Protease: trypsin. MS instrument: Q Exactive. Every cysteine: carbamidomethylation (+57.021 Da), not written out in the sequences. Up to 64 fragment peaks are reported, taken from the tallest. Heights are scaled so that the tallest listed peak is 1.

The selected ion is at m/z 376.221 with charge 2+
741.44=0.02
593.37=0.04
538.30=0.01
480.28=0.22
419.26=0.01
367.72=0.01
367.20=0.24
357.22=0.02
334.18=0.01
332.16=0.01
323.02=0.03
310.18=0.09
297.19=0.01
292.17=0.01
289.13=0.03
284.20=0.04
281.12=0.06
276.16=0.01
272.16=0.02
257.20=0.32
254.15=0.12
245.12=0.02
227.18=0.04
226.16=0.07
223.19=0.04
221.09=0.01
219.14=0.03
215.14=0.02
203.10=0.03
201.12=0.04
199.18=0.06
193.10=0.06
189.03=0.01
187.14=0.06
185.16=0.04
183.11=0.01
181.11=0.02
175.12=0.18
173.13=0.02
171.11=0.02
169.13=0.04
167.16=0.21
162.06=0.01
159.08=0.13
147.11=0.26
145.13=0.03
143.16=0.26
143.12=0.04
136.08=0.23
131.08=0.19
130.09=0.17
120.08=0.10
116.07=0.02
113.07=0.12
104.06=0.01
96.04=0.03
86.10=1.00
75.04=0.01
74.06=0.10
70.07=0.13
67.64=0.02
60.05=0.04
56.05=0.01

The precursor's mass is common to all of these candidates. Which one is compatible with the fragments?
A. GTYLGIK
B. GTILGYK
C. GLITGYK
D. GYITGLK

Select B (GTILGYK). Count the b and y ions that match: 4 for A, 8 for B, 5 for C and 3 for D.

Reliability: 0.98
Peaks accounted for: 74.06 (T immonium), 86.10 (L/I immonium), 130.09 (y1-17), 131.08 (a2), 136.08 (Y immonium), 143.12 (int(LG-28)), 147.11 (y1), 159.08 (b2), 171.11 (int(LG)), 187.14 (int(TI-28)), 193.10 (int(GY-28)), 199.18 (int(IL-28)), 215.14 (int(TI)), 221.09 (int(GY)), 227.18 (int(IL)), 254.15 (b3-18), 272.16 (b3), 284.20 (int(ILG)), 292.17 (y2-18), 297.19 (y5(2+)), 310.18 (y2), 334.18 (int(LGY)), 367.20 (y3), 480.28 (y4), 593.37 (y5)